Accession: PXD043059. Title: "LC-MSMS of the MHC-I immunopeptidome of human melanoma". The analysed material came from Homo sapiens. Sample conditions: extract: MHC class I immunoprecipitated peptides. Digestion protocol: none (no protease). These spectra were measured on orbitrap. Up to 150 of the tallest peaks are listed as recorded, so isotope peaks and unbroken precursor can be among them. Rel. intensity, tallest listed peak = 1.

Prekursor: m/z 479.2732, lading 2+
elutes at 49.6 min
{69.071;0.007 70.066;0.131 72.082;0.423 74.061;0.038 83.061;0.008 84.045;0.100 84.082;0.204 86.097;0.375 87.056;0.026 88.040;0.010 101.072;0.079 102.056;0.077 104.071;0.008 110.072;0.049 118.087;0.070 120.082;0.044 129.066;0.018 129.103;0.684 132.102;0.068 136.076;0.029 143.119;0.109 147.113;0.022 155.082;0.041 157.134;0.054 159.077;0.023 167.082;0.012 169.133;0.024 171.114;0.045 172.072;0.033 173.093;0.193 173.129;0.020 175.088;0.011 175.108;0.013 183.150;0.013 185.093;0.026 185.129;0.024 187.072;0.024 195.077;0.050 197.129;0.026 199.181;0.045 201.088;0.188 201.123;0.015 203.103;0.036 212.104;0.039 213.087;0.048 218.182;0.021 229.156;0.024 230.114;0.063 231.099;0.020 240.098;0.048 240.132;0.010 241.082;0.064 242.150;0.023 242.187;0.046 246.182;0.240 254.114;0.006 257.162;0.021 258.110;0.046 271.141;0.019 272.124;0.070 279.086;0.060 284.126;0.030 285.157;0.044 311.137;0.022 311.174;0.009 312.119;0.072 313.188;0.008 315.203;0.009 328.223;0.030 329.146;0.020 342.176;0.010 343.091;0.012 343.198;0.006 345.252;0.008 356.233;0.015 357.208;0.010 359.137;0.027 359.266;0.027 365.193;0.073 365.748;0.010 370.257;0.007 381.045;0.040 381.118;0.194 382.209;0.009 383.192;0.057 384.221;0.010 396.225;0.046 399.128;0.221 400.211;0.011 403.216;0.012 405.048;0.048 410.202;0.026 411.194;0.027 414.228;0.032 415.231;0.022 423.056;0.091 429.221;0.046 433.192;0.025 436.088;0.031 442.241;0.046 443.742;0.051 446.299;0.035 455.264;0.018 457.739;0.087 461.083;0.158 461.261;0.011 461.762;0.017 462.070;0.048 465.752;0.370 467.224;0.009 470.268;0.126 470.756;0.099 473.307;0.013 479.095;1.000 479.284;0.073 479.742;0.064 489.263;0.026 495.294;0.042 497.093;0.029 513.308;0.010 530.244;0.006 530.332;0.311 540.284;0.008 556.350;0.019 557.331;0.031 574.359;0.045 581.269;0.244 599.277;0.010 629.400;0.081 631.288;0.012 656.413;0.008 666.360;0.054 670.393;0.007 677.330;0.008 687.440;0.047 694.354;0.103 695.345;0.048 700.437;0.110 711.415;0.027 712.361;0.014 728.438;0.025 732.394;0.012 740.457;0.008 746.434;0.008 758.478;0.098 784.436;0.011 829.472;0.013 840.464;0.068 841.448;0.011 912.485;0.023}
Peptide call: QEAVGNIKV (99%)
Modified residues: none | Calculated monoisotopic mass: 956.5291 Da | Precursor error: +2.9 ppm | Matched intensity: 35% | Protein's organism: Homo sapiens | Neutral mass: 956.532 Da | Order not fixed by the main ion series: Q1-E2
Fragment annotation: [(72.082, "imm. V"), (86.097, "imm. L/I"), (530.332, "y5"), (581.269, "b6-H2O"), (246.182, "y2"), (84.082, "imm. K-NH3"), (470.268, "p-H2O 2+"), (700.437, "y7"), (694.354, "b7-H2O"), (84.045, "imm. E-H2O"), (470.756, "p-NH3 2+"), (629.400, "y6"), (101.072, "a1"), (102.056, "imm. E"), (312.119, "b3-NH3"), (118.087, "y1"), (840.464, "b8"), (241.082, "b2-NH3"), (230.114, "a2"), (240.098, "b2-H2O"), (258.110, "b2"), (285.157, "internal GNI"), (359.266, "y3"), (410.202, "b4-H2O"), (87.056, "imm. N"), (229.156, "y2-NH3"), (311.137, "b3-H2O"), (329.146, "b3"), (271.141, "internal VGN"), (356.233, "internal NIK"), (712.361, "b7"), (473.307, "y4"), (599.277, "b6"), (342.176, "internal AVGN"), (513.308, "y5-NH3"), (315.203, "y6 2+"), (467.224, "b5-H2O")]